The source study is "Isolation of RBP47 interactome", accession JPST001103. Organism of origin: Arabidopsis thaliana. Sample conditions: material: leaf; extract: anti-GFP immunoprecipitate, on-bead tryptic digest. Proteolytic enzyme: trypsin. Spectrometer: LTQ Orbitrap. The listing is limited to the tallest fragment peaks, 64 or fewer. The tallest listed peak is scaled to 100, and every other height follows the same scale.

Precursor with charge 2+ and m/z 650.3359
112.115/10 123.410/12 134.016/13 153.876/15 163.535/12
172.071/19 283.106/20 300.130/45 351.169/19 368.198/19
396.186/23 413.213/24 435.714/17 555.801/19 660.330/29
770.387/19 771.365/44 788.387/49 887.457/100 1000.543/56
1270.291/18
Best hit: GNQIVQQQQEK (almost certain)
Molecular formula: C53H90N18O20 | Monoisotopic mass: 1298.6579 Da | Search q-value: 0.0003
Peak identities:
112.115/10 [unassigned] 123.410/12 [unassigned] 134.016/13 [unassigned] 153.876/15 [unassigned] 163.535/12 [unassigned]
172.071/19 [b2] 283.106/20 [b3-NH3] 300.130/45 [b3] 351.169/19 [unassigned] 368.198/19 [unassigned]
396.186/23 [b4-NH3] 413.213/24 [b4] 435.714/17 [y7-NH3²⁺] 555.801/19 [y9-H2O²⁺] 660.330/29 [y5]
770.387/19 [unassigned] 771.365/44 [y6-NH3] 788.387/49 [y6] 887.457/100 [y7] 1000.543/56 [y8]
1270.291/18 [unassigned]